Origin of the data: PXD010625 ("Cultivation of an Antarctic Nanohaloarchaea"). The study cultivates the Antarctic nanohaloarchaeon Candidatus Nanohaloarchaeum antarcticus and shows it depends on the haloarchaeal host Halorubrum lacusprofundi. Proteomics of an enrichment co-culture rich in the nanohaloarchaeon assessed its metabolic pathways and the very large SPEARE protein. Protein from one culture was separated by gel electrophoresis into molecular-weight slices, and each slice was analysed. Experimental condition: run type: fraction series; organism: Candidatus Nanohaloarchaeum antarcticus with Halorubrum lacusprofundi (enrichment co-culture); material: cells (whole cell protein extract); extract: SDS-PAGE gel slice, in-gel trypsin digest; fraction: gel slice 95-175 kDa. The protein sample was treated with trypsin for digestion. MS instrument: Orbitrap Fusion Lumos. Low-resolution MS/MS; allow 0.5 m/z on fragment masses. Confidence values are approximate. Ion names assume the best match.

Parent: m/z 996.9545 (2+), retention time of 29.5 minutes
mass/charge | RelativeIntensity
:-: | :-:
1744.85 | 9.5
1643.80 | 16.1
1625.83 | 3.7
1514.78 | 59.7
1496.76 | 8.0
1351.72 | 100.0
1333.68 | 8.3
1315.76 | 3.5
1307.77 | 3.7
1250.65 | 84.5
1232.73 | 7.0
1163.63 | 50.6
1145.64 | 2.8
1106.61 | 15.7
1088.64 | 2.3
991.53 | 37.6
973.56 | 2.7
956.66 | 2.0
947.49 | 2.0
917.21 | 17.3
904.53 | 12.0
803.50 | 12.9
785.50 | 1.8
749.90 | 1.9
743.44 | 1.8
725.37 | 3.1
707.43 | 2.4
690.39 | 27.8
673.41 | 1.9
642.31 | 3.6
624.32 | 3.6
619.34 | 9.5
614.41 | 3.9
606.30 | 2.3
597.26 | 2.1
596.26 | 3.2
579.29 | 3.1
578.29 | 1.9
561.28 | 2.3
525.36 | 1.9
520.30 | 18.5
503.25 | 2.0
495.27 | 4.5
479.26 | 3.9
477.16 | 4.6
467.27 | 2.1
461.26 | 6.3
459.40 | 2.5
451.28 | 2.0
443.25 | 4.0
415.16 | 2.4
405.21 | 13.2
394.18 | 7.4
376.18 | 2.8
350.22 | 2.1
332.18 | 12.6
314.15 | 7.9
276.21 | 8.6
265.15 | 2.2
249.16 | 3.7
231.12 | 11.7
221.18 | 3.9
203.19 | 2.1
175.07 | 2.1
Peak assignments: 175.07 [y1], 276.21 [y2], 405.21 [y3], 520.30 [y4], 619.34 [y5], 690.39 [y6], 803.50 [y7], 904.53 [y8], 991.53 [y9], 1106.61 [y10], 1163.63 [y11], 1250.65 [y12], 1351.72 [y13], 1514.78 [y14], 1643.80 [y15], 1744.85 [y16], 249.16 [b2], 350.22 [b3], 479.26 [b4], 642.31 [b5], 743.44 [b6], 503.25 [y4-NH3], 673.41 [y6-NH3], 785.50 [y7-H2O], 973.56 [y9-H2O], 1088.64 [y10-H2O], 1145.64 [y11-H2O], 1232.73 [y12-H2O], 1333.68 [y13-H2O], 1496.76 [y14-H2O], 1625.83 [y15-H2O], 231.12 [b2-H2O], 332.18 [b3-H2O], 461.26 [b4-H2O], 624.32 [b5-H2O], 725.37 [b6-H2O], 221.18 [a2], 451.28 [a4], 614.41 [a5]
Call: FTTEYTSGDSTIAVDETR 99%
PTMs: none; Formula: C84H129N21O35; Precursor error: -0.8 ppm; Precursor neutral mass: 1991.894 Da; Stretches of unproven order: F1-T2